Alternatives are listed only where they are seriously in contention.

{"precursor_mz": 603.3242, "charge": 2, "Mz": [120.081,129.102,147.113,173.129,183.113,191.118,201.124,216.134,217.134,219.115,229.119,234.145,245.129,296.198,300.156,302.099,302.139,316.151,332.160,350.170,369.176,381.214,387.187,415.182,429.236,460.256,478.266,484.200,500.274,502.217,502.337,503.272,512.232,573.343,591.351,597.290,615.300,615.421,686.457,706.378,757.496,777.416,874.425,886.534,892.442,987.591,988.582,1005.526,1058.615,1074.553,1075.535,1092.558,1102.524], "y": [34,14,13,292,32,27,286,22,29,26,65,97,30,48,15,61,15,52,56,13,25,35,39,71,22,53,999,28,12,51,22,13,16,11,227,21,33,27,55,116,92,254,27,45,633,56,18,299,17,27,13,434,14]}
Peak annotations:
  478.266 y4
  892.442 y8
  1092.558 y10
  1005.526 y9
  173.129 a2
  201.124 b2
  777.416 y7
  591.351 y5
  706.378 y6
  234.145 y2
  415.182 internal IN[Deamidated]AD
  229.119 internal IN[Deamidated]
  302.099 internal N[Deamidated]AD
  332.160 internal PFS
  460.256 y4-H2O
  316.151 internal SIN[Deamidated]
  296.198 b3-H2O
  387.187 internal SIN[Deamidated]A
  381.214 y3
  120.081 imm(F)
  615.300 b6
  183.113 b2-H2O
  245.129 internal PF
  217.134 internal PF-CO
  874.425 y8-H2O
  1074.553 y10-H2O
  216.134 y2-H2O
  429.236 b4
  597.290 b6-H2O
  300.156 internal IN[Deamidated]A
  129.102 y1-H2O
  147.113 y1
  1075.535 y10-NH3
  503.272 y9²⁺
  500.274 b5
  573.343 y5-H2O
Candidate sequences:
* ISIN[Deamidated]ADIPFSK	very strong
Precursor mass error: -0.1 ppm; Share of listed intensity explained: 89%; Order not fixed by the main ion series: none

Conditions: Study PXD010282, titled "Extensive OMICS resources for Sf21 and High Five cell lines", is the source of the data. The study covers Spodoptera frugiperda and Trichoplusia ni. Sample conditions: strain: High Five; material: cells; extract: tryptic peptides, high pH reversed-phase prefractionated; method: MaxQuant Andromeda peak list, HCD FTMS. Protease for the digest: trypsin. Multiply charged fragments may be listed at their singly charged m/z, since the data were charge-deconvoluted.